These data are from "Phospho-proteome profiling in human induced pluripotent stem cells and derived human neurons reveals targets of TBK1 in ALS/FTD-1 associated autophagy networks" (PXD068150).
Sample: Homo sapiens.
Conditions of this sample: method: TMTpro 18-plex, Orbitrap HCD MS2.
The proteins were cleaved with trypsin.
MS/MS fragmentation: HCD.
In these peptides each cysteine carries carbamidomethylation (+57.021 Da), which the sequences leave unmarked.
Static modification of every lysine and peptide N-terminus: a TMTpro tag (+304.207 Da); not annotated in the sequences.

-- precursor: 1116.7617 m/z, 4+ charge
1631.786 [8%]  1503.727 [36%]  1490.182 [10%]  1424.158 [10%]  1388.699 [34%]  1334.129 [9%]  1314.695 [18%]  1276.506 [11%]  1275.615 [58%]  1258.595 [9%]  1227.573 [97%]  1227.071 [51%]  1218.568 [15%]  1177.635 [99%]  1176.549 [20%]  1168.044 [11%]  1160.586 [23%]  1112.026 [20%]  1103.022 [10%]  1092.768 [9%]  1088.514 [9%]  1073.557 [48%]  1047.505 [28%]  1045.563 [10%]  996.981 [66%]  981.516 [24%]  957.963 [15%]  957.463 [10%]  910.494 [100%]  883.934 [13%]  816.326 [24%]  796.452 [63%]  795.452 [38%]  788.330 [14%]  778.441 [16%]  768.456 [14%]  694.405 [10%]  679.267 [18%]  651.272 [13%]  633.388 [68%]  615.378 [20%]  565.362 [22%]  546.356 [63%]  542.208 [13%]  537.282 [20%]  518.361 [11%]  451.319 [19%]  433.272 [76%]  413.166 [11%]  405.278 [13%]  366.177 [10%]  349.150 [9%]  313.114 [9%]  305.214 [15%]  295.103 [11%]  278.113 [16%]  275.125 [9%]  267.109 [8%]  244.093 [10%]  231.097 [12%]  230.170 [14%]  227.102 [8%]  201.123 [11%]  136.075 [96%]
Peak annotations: {"136.075": "imm Y", "201.123": "int IS", "227.102": "int PE", "231.097": "int TE", "244.093": "int DQ", "267.109": "int EH", "275.125": "int HH", "278.113": "int YN", "305.214": "intact tag", "405.278": "a1", "413.166": "int PEGE", "433.272": "b1", "451.319": "y1", "518.361": "a2", "542.208": "int PEGEE", "546.356": "b2", "565.362": "y2", "615.378": "b3-H2O", "633.388": "b3", "679.267": "int PEGEEH", "694.405": "y3", "768.456": "a4", "778.441": "b4-H2O", "795.452": "y4", "796.452": "b4", "883.934": "y13^2", "910.494": "b5", "981.516": "y6", "996.981": "y15^2", "1045.563": "a6", "1047.505": "y16^2", "1073.557": "b6", "1103.022": "y17-H2O^2", "1112.026": "y17^2", "1160.586": "b7", "1168.044": "y18-NH3^2", "1176.549": "y18^2", "1177.635": "y8", "1218.568": "y19-NH3^2", "1227.071": "y19^2", "1227.573": "y19^2 iso1", "1258.595": "b8-NH3", "1275.615": "b8", "1314.695": "y9", "1388.699": "b9", "1503.727": "b10", "1631.786": "b11"}
Peptide call: QISYNYSDLDQS[Phospho]NVTEETPEGEEHHPVADTENK
Confidence: 0.95
Mods: phosphorylation on S12
Precursor error: -0.8 ppm
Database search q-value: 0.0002